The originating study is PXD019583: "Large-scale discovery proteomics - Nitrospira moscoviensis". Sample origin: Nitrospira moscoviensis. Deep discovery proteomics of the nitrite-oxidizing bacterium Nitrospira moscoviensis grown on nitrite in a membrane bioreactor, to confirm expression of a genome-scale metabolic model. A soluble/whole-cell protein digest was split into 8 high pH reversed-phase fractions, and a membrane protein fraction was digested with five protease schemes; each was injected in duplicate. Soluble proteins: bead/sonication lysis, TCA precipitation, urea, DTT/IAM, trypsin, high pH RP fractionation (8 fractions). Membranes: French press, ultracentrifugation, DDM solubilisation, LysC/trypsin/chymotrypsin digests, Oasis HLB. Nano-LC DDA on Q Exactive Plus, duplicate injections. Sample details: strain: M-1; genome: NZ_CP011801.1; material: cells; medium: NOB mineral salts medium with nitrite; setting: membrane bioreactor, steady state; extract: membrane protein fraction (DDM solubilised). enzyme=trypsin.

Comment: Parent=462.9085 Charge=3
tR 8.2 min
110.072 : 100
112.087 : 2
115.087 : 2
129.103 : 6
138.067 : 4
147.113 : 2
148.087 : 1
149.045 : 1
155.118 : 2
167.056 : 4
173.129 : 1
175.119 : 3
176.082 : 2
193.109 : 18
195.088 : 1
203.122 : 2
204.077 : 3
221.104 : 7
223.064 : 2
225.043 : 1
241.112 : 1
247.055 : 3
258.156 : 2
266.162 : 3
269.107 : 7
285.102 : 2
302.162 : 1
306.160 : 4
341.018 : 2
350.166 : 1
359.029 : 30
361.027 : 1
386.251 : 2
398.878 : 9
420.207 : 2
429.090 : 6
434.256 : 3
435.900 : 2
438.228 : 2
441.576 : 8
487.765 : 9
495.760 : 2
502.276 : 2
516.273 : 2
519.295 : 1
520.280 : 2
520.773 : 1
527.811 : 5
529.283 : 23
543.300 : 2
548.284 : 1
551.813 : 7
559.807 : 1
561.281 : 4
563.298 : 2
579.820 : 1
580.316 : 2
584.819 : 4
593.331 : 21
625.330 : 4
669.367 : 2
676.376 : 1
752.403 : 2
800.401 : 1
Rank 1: HM(ox)VGNRIEMRK
Assignment confidence: very high
Modified residues: oxidation on M2; Elemental formula: C56H99N21O16S2; Calculated monoisotopic mass: 1385.7020 Da; Precursor error: +1.2 ppm; Protein: Alginate export domain-containing protein (NITMOv2_4425, A0A0K2GIM6); Order not fixed by the main ion series: G4-R6, M9-R10
Peak annotations:
110.072,immonium H
112.087,immonium R-NH3
129.103,y1-H2O
147.113,y1
221.104,b2-CH4SO
285.102,b2
434.256,y3
441.576,p-CH4SO³⁺
502.276,y8²⁺
543.300,y9-NH3²⁺
551.813,y9²⁺
563.298,y4
593.331,y10-CH4SO²⁺
625.330,y10²⁺
676.376,y5